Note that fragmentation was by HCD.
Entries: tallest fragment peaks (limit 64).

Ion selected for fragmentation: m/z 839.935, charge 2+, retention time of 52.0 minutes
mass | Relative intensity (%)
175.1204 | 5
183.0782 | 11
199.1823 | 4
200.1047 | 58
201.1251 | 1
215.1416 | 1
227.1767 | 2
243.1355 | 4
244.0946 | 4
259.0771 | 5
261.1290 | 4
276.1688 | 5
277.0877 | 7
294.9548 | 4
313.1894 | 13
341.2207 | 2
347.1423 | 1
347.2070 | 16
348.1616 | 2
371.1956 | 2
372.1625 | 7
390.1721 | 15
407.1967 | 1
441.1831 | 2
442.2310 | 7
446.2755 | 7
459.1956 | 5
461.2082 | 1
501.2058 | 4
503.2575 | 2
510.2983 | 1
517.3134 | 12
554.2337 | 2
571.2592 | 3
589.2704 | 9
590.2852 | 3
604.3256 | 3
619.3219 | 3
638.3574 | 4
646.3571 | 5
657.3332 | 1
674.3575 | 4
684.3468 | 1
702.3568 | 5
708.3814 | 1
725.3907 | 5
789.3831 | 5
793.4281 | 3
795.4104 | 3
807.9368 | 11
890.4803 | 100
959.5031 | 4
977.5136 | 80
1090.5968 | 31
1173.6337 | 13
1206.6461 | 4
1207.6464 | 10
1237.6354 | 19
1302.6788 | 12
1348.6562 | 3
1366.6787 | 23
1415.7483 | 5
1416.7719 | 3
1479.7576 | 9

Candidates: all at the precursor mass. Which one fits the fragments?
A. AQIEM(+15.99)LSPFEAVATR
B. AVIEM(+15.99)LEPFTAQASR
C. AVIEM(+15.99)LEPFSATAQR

The answer is A. The b and y ions that match come to 20 for A, 1 for B and 1 for C.

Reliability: almost certain
Peaks accounted for: 175.1204: y1, 276.1688: y2, 347.2070: y3, 446.2755: y4, 517.3134: y5, 646.3571: y6, 793.4281: y7, 890.4803: y8, 977.5136: y9, 1090.5968: y10, 1237.6354: y11, 619.3219: y11^2, 1366.6787: y12, 1479.7576: y13, 200.1047: b2, 313.1894: b3, 442.2310: b4, 589.2704: b5, 702.3568: b6, 789.3831: b7, 959.5031: y9-H2O, 1173.6337: y11-CH4SO, 1302.6788: y12-CH4SO, 1348.6562: y12-H2O, 795.4104: y14-H2O^2, 183.0782: b2-NH3, 571.2592: b5-H2O, 638.3574: b6-CH4SO, 684.3468: b6-H2O, 725.3907: b7-CH4SO, 674.3575: a6, 807.9368: parent-CH4SO^2, 201.1251: int(LS), 215.1416: int(IE-CO), 243.1355: int(IE), 259.0771: int(EM(+15.99)-H2O), 261.1290: int(M(+15.99)L), 277.0877: int(EM(+15.99)), 348.1616: int(M(+15.99)LS), 371.1956: int(QIE), 372.1625: int(IEM(+15.99)-H2O), 390.1721: int(IEM(+15.99)), 461.2082: int(SPFE), 503.2575: int(IEM(+15.99)L)